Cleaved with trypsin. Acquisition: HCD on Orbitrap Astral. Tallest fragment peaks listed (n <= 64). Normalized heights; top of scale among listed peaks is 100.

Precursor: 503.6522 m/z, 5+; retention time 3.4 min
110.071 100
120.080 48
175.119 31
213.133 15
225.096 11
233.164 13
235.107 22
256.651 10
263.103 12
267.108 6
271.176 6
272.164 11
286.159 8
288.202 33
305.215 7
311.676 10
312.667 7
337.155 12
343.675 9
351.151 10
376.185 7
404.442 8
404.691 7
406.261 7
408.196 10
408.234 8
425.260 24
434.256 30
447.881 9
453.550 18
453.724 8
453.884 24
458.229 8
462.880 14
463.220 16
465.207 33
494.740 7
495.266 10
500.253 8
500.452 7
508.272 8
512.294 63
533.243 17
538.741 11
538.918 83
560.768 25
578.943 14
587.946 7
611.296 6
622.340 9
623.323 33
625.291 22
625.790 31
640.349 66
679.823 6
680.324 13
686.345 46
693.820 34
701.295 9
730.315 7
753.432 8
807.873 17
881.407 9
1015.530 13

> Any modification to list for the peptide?
Yes. To report: a TMTpro tag on the N-terminus.

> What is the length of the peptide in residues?
17 residues.

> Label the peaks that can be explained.
175.119: y1, 288.202: y2, 425.260: y3, 213.133: y3++, 512.294: y4, 256.651: y4++, 640.349: y5, 753.432: y6, 1015.530: y8, 508.272: y8++, 434.256: b1, 286.159: b2++, 686.345: b3, 343.675: b3++, 560.768: b6++, 625.291: b7++, 693.820: b8++, 462.880: b8+++, 807.873: b10++, 538.918: b10+++, 881.407: b11++, 587.946: b11+++, 271.176: y2-NH3, 408.234: y3-NH3, 495.266: y4-NH3, 622.340: y5-H2O, 623.323: y5-NH3, 311.676: y5-H2O++, 494.740: b5-NH3++, 406.261: a1, 500.253: precursor-NH3^5, 225.096: internal SH, 235.107: internal DF-CO, 263.103: internal DF, 267.108: internal EH, 376.185: internal LDF, 110.071: immonium H, 120.080: immonium F, 305.215: cleaved tag, 500.452: precursor-NH3^5 M+1, 625.790: b7++ M+1

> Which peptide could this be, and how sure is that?
(+304.21)-EHDYRDEHLDFIQSHLR (99%)

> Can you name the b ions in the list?
b1, b2, b3, b6, b7, b8, b10 and b11.

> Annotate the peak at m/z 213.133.
At m/z 213.133: y3++, corresponding to the last 3 residues (HLR), charge 2+.

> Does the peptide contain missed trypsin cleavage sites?
1 skipped, after R5.

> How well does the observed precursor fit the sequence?
By calculation the m/z is 503.6547, which means an error of -5.0 ppm.